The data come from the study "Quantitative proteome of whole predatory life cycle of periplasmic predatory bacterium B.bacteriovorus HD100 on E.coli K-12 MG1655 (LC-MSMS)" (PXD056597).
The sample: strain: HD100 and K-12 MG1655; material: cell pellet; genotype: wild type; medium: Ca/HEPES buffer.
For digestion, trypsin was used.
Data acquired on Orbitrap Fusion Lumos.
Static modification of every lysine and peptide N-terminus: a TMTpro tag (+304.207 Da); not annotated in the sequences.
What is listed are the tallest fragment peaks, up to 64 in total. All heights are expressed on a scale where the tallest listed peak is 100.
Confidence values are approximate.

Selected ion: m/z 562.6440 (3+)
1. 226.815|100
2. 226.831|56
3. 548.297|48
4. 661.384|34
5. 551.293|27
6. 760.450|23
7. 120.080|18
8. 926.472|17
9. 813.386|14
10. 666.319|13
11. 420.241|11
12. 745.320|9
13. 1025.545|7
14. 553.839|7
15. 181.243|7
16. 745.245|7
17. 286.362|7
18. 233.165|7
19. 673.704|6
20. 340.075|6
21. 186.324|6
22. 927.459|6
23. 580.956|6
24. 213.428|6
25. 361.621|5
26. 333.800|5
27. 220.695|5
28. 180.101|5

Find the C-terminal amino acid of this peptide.
R, arginine.

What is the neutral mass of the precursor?
Applying (m/z − 1.00728) × 3 yields 1684.910 Da.

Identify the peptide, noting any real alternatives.
DQLVLFDFGATR
Chance of being right: 99%

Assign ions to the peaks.
120.080 is immonium F, 420.241 is b1, 548.297 is b2, 551.293 is y5, 661.384 is b3, 666.319 is y6, 760.450 is b4, 813.386 is y7, 926.472 is y8, 1025.545 is y9